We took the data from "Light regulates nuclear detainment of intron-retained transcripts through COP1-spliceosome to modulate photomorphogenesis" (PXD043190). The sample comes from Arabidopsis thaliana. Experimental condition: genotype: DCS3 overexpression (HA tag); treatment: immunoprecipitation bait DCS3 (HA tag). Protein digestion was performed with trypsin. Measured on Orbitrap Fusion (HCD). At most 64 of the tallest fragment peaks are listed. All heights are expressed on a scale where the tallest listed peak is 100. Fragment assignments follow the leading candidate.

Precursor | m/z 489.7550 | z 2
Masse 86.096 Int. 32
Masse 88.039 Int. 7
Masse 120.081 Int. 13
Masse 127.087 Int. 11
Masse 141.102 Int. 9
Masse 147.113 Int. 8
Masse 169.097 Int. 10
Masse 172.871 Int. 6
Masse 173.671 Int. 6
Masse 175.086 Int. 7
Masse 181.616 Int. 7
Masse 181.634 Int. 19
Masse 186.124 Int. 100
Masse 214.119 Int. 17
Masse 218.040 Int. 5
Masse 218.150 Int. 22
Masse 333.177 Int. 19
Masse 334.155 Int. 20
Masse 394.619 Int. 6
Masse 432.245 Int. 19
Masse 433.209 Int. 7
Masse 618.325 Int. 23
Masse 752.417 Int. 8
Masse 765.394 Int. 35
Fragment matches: 147.113 [y1 +K], 218.150 [y2 +A], 333.177 [y3 +D], 432.245 [y4 +V], 618.325 [y5 +W], 765.394 [y6 +F], 214.119 [b2 +NV], 186.124 [a2], 334.155 [FW internal], 88.039 [Imm-D], 120.081 [Imm-F]
Proposed peptides:
  NVFWVDAK (99%)
PTMs: none
Formula: C47H67N11O12
Error: -1.7 ppm
Share of listed intensity explained: 68%
Cleavages seen: 6 of 7
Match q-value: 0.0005